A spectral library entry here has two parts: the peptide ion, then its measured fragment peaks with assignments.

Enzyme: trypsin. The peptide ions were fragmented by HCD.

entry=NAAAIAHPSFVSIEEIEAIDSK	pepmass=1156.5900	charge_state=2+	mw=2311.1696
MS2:
(139.040 161)
(155.991 164)
(178.255 497)
(180.406 160)
(186.087 195) b2+
(234.144 502) y2+
(257.124 315) b3+
(328.162 757) b4+
(349.176 461) y3+
(441.244 321) b5+
(495.257 246) b6-NH3+
(512.284 329) b6+
(533.293 410) y5+
(621.346 321) a7+
(649.337 556) b7+
(662.332 310) y6+
(769.375 236) b15++
(1148.578 333) b12-H2O+
(1663.832 999) y15+
(1780.902 377)
Match confidence: firm, 99%